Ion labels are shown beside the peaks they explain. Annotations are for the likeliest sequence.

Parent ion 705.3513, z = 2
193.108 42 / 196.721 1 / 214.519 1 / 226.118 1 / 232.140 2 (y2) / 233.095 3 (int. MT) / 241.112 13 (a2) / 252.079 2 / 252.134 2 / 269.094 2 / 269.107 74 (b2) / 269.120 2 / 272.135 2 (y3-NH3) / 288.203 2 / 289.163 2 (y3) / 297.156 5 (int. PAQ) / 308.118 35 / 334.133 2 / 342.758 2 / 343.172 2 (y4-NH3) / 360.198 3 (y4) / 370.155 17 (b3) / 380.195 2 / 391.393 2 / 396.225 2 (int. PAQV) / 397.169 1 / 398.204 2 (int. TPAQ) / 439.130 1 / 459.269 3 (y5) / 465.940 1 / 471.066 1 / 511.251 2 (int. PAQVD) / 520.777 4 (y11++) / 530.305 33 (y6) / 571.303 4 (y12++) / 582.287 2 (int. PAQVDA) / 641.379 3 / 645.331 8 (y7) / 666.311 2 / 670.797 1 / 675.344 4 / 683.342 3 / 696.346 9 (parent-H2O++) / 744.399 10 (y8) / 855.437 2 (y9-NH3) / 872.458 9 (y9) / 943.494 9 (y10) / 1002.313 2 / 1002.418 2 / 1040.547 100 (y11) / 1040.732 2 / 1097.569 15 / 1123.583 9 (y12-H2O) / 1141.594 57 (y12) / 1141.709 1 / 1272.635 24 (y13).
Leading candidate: HMTPAQVDAVAGGR
Chance of being right: 99%
Could also be: -
Modifications: none; Calculated monoisotopic mass: 1408.6881 Da; Precursor mass error: -0.1 ppm; Cleavages seen: 12 of 13; Protein match: Protease IV (sppA, Q8KBY8); Protein's organism: Chlorobaculum tepidum

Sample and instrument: This sample is of Chlorobaculum tepidum TLS origin. Recorded for this sample: material: whole cell lysate; time: 40 hours post incubation. Protein digestion was performed with trypsin. Fragmentation technique: HCD.